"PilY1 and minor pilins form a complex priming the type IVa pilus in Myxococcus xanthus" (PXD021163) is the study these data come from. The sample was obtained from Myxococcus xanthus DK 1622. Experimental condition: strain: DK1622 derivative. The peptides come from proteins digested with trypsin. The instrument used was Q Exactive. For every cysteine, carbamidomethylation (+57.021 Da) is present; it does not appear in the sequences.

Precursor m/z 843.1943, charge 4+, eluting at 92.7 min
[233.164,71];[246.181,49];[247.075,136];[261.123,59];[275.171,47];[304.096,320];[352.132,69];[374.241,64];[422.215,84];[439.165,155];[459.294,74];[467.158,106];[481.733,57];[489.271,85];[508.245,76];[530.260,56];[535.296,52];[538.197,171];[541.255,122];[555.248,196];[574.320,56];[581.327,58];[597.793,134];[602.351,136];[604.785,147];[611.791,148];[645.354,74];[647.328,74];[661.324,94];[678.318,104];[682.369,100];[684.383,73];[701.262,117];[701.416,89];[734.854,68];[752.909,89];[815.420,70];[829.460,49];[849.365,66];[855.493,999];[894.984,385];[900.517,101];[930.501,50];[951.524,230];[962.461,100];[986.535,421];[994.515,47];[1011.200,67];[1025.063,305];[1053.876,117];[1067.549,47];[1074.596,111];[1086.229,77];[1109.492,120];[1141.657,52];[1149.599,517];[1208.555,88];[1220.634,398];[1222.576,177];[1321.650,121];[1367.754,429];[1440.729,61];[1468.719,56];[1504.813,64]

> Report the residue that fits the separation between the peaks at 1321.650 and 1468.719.
Gap: 147.069 | Match: phenylalanine (F) | Residue mass: 147.068

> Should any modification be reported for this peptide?
No.

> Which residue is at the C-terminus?
Lysine [K].

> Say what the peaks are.
- y2, 246.18
- y3, 374.24
- internal GNIH, 422.22
- b8^2+, 481.73
- y4, 489.27
- b9^2+, 530.26
- y5, 602.35
- b10^2+, 611.79
- b11^2+, 661.32
- y12^2+, 684.38
- y6, 701.42
- b12^2+, 734.85
- y13^2+, 752.91
- y16^2+, 894.98
- y8, 900.52
- y17^2+, 951.52
- b8, 962.46
- y18^2+, 1025.06
- y27^3+, 1053.88
- y19^2+, 1074.60
- y28^3+, 1086.23
- y10, 1141.66
- b10, 1222.58
- b11, 1321.65
- y12, 1367.75
- b12, 1468.72
- y13, 1504.81

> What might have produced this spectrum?
LPESYRDTPYVFLGNIHPELQAQVLDQVK
Conf.: very strong
Probably mixed in: DMGYAYMPIADALAGK (2+, m/z 843.90): b2 247.08, y3 275.17, b3 304.10, y5 459.29, b4 467.16, b5 538.20, y6 574.32, y7 645.35, b6 701.26, y9 855.49, y10 986.54, y11 1149.60, y12 1220.63, y14 1440.73